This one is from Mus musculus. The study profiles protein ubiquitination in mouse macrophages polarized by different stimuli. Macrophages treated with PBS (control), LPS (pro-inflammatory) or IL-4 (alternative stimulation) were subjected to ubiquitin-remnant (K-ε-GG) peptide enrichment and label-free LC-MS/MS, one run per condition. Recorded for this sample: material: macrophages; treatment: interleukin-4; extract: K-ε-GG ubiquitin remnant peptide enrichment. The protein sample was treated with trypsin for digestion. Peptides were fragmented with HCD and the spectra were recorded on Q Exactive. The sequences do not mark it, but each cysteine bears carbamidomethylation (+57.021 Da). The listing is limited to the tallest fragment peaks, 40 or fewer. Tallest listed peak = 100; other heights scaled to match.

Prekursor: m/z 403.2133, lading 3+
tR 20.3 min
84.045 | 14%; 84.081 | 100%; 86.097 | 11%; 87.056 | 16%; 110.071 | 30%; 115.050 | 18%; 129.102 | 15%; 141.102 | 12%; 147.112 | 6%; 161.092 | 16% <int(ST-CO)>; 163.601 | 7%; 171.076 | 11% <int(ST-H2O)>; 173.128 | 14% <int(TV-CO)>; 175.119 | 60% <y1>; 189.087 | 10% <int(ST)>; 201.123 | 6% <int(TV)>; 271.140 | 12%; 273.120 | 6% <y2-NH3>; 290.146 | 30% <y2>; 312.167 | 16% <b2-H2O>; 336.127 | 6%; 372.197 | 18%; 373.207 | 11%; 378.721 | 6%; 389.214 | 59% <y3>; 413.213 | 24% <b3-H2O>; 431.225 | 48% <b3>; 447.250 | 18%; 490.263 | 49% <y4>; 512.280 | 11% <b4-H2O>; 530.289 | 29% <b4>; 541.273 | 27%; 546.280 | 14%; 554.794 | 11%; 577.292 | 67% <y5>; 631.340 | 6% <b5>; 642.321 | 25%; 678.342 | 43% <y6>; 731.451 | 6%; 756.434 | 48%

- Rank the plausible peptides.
  K(gg)STVTSTVDR [0.99]

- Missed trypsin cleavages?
  No, none.

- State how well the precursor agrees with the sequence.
  The calculated value is m/z 403.2141, and the resulting error is -1.9 ppm.

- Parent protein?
  Collagenase 3 (Mmp13, P33435), residues 59 to 68.

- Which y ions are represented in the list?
  y1, y2, y3, y4, y5 and y6.